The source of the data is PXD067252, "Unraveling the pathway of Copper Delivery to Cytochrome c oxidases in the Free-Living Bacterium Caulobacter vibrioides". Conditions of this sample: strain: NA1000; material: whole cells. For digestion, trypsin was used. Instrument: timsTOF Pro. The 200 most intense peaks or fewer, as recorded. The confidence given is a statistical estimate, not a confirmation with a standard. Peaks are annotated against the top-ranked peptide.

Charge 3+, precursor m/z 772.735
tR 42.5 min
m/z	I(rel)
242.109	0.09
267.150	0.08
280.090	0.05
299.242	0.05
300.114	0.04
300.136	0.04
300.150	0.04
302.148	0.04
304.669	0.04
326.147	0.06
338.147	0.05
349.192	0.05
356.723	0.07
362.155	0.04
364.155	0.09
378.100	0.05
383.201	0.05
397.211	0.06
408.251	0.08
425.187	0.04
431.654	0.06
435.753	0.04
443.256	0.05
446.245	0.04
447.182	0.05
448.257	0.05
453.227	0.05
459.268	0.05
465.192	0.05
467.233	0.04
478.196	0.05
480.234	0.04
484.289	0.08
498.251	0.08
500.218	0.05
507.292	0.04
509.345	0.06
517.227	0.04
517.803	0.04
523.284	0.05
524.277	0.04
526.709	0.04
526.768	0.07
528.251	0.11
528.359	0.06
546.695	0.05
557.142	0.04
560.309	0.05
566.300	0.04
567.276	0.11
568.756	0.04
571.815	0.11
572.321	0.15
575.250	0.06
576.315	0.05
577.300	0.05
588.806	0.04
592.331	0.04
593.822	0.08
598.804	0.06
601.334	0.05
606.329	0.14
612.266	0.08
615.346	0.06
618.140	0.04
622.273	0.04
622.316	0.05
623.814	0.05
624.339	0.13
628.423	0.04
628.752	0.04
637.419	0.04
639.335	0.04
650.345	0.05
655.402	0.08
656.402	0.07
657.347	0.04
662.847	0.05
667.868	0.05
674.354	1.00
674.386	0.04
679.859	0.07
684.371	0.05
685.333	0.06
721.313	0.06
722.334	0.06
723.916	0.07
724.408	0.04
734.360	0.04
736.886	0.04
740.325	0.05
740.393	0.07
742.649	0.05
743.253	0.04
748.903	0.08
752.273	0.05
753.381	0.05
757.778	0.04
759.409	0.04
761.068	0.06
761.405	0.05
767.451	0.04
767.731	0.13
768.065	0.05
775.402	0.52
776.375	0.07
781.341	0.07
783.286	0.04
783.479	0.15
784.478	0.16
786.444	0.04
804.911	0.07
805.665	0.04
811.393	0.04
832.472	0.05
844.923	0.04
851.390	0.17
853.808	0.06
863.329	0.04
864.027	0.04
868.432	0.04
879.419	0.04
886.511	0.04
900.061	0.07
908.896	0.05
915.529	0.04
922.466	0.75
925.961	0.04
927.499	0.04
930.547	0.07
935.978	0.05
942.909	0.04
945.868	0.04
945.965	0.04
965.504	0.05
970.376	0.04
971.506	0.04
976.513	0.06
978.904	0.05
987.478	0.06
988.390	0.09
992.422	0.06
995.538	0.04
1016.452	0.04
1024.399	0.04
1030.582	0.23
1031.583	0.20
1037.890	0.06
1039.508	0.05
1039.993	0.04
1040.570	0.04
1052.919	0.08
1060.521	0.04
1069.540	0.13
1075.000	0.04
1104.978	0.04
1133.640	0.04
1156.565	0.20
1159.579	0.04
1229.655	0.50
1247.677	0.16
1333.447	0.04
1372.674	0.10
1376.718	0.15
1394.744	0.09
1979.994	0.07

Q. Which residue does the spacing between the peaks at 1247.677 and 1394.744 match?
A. The step is 147.067; phenylalanine (F) has residue mass 147.068 and matches it.

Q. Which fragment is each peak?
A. 299.242 is a3, 349.192 is y3, 356.723 is b7^2, 397.211 is int PEVA, 448.257 is y4, 453.227 is y8-17^2, 507.292 is b10-18^2, 509.345 is b5-18, 526.768 is y9-17^2, 528.251 is int PEVAM, 571.815 is b11-18^2, 572.321 is b11-18^2+i, 577.300 is y5, 624.339 is b12^2, 655.402 is b6, 656.402 is b6+i, 674.354 is y6, 685.333 is y12-17^2, 775.402 is y7, 783.479 is b8, 922.466 is y8, 925.961 is b17-18^2, 930.547 is b9, 1069.540 is y9, 1156.565 is y10, 1229.655 is b12-18, 1247.677 is b12, 1376.718 is b13-18, 1394.744 is b13

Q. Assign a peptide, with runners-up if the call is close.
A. KVVTVQGAFTESFFTPEVAMK
Probability correct: 99%
Close rivals: none

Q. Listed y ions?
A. y3, y4, y5, y6, y7, y8, y9 and y10.

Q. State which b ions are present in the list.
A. b6, b7, b8, b9, b12 and b13.

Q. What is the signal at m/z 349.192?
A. m/z 349.192 = y3; the last 3 residues (AMK), charge 1+.